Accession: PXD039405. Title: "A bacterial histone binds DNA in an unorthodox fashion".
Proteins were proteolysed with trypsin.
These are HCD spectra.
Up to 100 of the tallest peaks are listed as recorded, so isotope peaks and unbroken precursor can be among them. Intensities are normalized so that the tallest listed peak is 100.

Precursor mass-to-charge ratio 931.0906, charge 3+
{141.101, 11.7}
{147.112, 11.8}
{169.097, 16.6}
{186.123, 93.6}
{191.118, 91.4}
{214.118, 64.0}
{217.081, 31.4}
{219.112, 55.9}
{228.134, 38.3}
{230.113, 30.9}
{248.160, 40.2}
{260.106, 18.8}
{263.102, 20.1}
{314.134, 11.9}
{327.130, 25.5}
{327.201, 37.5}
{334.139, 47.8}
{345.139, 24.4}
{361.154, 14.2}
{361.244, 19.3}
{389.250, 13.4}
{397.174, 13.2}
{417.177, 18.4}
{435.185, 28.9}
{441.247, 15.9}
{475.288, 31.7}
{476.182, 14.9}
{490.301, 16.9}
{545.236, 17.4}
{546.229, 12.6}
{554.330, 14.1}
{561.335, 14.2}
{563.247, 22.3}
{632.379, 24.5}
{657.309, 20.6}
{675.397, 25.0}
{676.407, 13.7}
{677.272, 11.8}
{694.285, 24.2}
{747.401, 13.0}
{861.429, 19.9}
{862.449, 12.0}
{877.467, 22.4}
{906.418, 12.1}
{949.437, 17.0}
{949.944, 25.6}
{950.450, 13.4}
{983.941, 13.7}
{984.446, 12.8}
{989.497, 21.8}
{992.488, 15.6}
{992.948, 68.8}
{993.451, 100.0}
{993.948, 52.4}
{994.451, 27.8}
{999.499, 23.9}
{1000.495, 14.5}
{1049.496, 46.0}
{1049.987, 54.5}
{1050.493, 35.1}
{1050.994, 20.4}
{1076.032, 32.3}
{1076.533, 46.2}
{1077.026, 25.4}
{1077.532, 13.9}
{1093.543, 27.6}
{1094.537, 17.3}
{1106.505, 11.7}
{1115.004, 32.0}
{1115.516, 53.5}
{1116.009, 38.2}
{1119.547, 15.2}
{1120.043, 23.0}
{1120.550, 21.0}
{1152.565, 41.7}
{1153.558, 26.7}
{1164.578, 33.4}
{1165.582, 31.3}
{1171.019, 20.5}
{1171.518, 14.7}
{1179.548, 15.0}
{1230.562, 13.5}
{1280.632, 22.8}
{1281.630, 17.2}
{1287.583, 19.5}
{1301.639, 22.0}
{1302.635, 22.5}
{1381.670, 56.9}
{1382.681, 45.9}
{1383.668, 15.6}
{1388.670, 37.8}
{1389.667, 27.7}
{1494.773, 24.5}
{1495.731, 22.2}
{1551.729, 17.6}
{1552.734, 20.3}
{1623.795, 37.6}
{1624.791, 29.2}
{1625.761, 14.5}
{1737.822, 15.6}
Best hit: AFDTQMISSMQYSHATDSDSINLTK
Confidence: confident, 99%
Mods: none; Elemental formula: C117H183N31O44S2; Precursor mass error: +0.8 ppm; Matched intensity: 49%; Bonds covered: 19 of 24; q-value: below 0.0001; Taxon: Bdellovibrio bacteriovorus
Annotation:
993.451,y18^2+ isotope
191.118,a2
992.948,y18^2+
219.112,b2
1115.516,y20^2+ isotope
993.948,y18^2+ 2nd isotope
334.139,b3
1049.496,y19^2+
248.160,y2
1116.009,y20^2+ 2nd isotope
1388.670,y13
1164.578,y11
1115.004,y20^2+
475.288,y4
1165.582,y11 isotope
435.185,b4
994.451,y18^2+ 3rd isotope
1389.667,y13 isotope
1093.543,y10
949.944,y17^2+ isotope
327.130,internal DTQ-H2O
675.397,y6
345.139,internal DTQ
694.285,b6
1302.635,y12 isotope
877.467,y8
563.247,b5
1301.639,y12
1552.734,y14 isotope
361.244,y3
417.177,b4-H2O
1551.729,y14
545.236,b5-H2O
1094.537,y10 isotope
949.437,y17^2+
992.488,y9
476.182,internal DTQM
361.154,internal TQM
983.941,y18-H2O^2+
950.450,y17^2+ 2nd isotope
984.446,y18-H2O^2+ isotope
546.229,b5-NH3
677.272,b6-NH3
147.112,y1
1106.505,y20-NH3^2+